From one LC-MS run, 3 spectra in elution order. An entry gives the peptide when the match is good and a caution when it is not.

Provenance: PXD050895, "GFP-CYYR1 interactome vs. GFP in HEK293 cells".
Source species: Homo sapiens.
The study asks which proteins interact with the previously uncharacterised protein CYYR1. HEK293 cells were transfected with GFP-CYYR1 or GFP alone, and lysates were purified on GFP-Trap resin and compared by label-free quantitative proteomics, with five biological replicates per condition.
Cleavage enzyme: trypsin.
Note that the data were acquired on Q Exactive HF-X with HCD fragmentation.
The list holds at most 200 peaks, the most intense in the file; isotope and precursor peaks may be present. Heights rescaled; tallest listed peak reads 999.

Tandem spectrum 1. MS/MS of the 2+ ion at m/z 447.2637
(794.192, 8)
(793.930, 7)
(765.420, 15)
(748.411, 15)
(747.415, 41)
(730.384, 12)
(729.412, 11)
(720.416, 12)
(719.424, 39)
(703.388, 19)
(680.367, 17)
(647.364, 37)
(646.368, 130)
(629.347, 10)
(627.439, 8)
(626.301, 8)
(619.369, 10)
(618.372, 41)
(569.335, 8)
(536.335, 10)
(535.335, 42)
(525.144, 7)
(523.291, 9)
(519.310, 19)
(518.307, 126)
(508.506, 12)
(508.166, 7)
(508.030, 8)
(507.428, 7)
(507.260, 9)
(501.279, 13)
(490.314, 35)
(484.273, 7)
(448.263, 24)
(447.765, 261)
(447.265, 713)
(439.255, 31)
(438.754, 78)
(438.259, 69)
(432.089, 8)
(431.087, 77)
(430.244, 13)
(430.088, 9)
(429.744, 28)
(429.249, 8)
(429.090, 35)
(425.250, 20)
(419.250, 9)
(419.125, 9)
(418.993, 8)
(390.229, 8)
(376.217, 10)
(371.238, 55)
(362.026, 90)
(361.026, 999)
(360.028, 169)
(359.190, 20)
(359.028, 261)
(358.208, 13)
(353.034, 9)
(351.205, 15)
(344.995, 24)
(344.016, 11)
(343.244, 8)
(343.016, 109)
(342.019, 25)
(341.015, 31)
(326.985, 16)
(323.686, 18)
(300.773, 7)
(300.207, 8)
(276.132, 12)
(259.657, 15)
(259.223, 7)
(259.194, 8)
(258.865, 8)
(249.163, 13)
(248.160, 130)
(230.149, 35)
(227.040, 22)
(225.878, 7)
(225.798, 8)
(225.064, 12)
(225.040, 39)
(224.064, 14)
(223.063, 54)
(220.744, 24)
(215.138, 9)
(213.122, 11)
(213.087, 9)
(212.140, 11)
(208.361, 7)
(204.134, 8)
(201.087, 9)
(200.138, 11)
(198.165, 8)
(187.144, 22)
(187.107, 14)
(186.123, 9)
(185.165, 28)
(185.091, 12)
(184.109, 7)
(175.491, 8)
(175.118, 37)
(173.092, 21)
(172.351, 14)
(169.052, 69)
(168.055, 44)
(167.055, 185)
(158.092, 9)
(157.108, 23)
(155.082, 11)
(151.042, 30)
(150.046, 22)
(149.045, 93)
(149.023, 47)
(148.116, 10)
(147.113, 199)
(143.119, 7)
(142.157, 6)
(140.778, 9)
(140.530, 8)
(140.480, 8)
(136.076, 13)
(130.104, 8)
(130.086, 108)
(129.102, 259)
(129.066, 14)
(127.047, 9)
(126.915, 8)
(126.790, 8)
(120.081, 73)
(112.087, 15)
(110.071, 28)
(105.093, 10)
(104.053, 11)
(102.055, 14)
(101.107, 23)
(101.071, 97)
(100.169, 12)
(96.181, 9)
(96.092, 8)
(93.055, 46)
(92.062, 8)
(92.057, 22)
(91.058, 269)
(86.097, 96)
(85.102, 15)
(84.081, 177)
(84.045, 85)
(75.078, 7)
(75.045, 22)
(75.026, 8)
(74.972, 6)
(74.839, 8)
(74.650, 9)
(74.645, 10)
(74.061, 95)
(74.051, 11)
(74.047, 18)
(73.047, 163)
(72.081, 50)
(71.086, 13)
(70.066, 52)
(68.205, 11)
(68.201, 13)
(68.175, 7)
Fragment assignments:
y1	147.113
y2	248.160
y3	376.217
y4	523.291
b3	371.238
b4	518.307
b4(2+)	259.657
b5	646.368
b5(2+)	323.686
b6	747.415
y1-H2O	129.102
y1-NH3	130.086
y2-H2O	230.149
y3-H2O	358.208
y3-NH3	359.190
b4-NH3	501.279
b6-NH3	730.384
a3	343.244
a4	490.314
a5	618.372
precursor-H2O(2+)	438.259
precursor-NH3(2+)	438.754
precursor(2+)	447.265
immonium T	74.061
immonium Q-NH3	84.045
immonium K-NH3	84.081
immonium L/I	86.097
immonium Q	101.071
immonium K	101.107
immonium R-NH3	112.087
immonium F	120.081
y1-H2O+i	130.104
y1+i	148.116
y2+i	249.163
precursor-NH3(2+)+i	439.255
precursor(2+)+i	447.765
precursor(2+)+2i	448.263
b4+i	519.310
Best hit: RTLFQTK
Estimated probability: 0.95
Modifications: none; Formula: C40H68N12O11; Intensity explained: 42%; Organism: Homo sapiens

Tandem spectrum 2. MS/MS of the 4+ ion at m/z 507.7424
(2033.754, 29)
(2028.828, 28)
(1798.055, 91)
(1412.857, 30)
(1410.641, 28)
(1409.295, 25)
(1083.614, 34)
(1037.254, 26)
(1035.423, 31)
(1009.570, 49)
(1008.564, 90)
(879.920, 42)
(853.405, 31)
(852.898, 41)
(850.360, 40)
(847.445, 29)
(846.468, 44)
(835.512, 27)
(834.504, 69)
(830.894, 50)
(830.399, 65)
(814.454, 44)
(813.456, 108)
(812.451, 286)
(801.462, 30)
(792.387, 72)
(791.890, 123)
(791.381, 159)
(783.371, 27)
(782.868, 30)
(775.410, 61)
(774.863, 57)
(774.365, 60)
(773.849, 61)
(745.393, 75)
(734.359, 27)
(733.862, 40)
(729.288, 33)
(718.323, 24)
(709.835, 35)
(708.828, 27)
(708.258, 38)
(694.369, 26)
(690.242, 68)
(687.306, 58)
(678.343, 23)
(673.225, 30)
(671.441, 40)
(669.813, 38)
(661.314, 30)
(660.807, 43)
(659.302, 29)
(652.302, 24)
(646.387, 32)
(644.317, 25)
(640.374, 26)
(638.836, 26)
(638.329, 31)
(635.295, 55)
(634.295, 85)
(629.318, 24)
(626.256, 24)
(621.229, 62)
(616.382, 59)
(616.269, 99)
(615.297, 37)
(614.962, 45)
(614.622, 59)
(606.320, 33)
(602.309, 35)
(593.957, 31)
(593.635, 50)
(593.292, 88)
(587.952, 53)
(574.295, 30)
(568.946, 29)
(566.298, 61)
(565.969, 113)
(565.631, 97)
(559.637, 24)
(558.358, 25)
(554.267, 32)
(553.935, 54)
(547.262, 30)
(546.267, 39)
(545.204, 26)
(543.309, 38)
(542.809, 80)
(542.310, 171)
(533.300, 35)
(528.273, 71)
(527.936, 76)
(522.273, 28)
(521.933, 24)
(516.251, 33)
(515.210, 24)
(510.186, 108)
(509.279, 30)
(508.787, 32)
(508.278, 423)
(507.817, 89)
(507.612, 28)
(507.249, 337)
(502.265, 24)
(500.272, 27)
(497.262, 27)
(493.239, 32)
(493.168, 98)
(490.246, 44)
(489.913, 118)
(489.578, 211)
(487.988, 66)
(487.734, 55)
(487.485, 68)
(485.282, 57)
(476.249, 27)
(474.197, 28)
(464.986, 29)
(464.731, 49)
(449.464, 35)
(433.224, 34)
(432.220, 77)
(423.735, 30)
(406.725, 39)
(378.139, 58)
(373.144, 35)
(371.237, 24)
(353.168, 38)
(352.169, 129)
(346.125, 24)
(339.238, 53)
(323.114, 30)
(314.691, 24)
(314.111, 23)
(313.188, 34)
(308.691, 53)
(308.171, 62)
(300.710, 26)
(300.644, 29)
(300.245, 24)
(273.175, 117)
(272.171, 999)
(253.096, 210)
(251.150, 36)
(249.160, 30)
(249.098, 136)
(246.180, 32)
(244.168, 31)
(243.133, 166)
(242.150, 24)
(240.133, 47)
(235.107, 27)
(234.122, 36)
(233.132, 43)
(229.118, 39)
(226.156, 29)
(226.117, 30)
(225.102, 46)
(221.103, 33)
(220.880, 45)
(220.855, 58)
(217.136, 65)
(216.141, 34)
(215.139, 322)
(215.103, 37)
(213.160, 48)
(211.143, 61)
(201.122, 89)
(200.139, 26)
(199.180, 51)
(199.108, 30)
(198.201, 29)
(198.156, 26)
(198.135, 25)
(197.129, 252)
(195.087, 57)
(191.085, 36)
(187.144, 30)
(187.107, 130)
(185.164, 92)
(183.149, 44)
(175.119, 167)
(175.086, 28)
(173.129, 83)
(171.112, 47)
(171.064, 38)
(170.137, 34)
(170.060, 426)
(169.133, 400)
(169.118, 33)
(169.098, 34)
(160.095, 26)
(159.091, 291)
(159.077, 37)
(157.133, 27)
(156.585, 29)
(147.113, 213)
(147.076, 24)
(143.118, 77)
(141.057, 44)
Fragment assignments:
y1	147.113
y4(2+)	244.168
y5	616.382
y5(2+)	308.691
y7	846.468
y7(2+)	423.735
y8(2+)	497.262
y12(2+)	733.862
y12(3+)	489.578
y13(2+)	791.381
y15(3+)	614.622
b8	1035.423
y2-H2O	200.139
y2-NH3	201.122
y9-NH3(2+)	546.267
y13-NH3(2+)	782.868
immonium W	159.091
immonium W+i	160.095
y12(3+)+i	489.913
y12(3+)+2i	490.246
y15(3+)+i	614.962
y15(3+)+2i	615.297
y12(2+)+i	734.359
y13-NH3(2+)+i	783.371
Best hit: WM[+15.9949]IDSRDDFTEERLAK
Estimated probability: 0.90
Modifications: oxidation on M2; Formula: C87H134N24O30S; Intensity explained: 13%; Organism: Homo sapiens

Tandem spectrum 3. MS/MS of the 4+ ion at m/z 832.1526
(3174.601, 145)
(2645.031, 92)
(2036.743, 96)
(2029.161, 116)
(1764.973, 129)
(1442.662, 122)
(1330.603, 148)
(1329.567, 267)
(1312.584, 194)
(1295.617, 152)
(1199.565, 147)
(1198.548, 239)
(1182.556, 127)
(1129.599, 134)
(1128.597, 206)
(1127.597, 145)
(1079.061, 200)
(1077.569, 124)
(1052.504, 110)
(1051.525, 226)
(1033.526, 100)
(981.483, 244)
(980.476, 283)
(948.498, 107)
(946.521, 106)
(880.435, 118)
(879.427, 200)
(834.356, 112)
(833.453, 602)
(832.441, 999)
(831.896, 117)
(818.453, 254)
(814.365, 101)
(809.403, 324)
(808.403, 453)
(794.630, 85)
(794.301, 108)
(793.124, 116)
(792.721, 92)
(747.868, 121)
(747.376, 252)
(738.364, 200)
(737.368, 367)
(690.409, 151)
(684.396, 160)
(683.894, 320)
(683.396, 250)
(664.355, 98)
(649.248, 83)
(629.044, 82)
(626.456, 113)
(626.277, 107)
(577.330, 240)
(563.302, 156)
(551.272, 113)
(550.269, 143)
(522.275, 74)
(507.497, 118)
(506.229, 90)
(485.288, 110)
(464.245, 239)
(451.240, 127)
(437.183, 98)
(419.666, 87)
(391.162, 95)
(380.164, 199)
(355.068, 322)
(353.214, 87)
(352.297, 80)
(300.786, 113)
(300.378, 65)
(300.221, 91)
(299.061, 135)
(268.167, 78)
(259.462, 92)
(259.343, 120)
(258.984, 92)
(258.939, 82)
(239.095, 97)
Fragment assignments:
y4	464.245
y5	577.330
y6	690.409
y7	818.453
y8	946.521
y9	1077.569
y11	1295.617
y13(2+)	747.376
b10	1198.548
b12	1442.662
b9-H2O	1051.525
b9-NH3	1052.504
b11-NH3	1312.584
Best hit: KTVVSEFYDEMIFQDPTAM[+15.9949]MQQLLTTSR
Estimated probability: 0.80
Runners-up: KTVVSEFYDEMIFQDPTAMM[+15.9949]QQLLTTSR - 0.10
Too few site-determining ions to place the modification firmly.
Organism: Homo sapiens
Probable second peptide in the scan: LCYVALDFEQEMATAASSSSLEK/3 at m/z 831.72, with b3 380.164, b5 550.269, y5 563.302, y7 737.368, y8 808.403, y12 1182.556